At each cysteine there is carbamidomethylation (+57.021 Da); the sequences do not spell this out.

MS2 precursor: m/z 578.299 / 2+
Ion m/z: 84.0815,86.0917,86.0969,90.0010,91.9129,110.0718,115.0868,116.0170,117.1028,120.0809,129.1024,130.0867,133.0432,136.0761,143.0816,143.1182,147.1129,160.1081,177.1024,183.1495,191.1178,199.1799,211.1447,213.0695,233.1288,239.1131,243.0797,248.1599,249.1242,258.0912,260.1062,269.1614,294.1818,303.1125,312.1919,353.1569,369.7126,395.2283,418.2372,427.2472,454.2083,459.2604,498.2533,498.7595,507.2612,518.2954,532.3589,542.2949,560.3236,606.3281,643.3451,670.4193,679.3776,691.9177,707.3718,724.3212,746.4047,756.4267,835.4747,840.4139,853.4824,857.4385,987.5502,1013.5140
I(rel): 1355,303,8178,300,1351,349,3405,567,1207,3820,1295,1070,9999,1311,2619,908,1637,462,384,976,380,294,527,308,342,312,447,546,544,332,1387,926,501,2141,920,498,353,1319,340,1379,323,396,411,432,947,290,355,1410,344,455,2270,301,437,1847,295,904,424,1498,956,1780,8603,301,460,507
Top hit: [+43.0058]-VCPLTFFTK
How sure: 0.99
Modifications: carbamylation on the N-terminus
Theoretical neutral mass: 1154.5794 Da
Taxon: Homo sapiens
Neutral mass: 1154.583 Da
Ion assignments:
| m/z | ion |
|---|---|
| 84.0815 | Imm-K-NH3 |
| 86.0969 | Imm-L/I |
| 115.0868 | a1+ |
| 120.0809 | Imm-F |
| 129.1024 | y1-H2O+ |
| 130.0867 | y1-NH3+ |
| 133.0432 | Imm-C(cam) |
| 143.0816 | b1+ |
| 147.1129 | y1+ |
| 183.1495 | int. PL-CO |
| 211.1447 | int. PL |
| 248.1599 | y2+ |
| 249.1242 | int. TF |
| 258.0912 | int. CP |
| 294.1818 | int. PLT-H2O |
| 303.1125 | b2+ |
| 312.1919 | int. PLT |
| 369.7126 | y6-H2O++ |
| 395.2283 | y3+ |
| 418.2372 | y7-H2O++ |
| 427.2472 | y7++ |
| 459.2604 | int. PLTF |
| 498.2533 | y8-H2O++ |
| 498.7595 | y8-H2O++ isotope |
| 507.2612 | y8++ |
| 542.2949 | y4+ |
| 606.3281 | int. PLTFF |
| 643.3451 | y5+ |
| 707.3718 | int. PLTFFT |
| 756.4267 | y6+ |
| 835.4747 | y7-H2O+ |
| 853.4824 | y7+ |
| 1013.5140 | y8+ |

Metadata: The biological source of the sample is Homo sapiens. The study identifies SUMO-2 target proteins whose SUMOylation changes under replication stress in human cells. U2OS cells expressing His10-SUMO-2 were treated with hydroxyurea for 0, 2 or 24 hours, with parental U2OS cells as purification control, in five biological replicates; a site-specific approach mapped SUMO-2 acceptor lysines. The sample: strain: U2OS; treatment: untreated; time: 0 h; extract: His10-SUMO-2 conjugate purification (denaturing). The protease used was trypsin. Tandem mass spectra were obtained by HCD.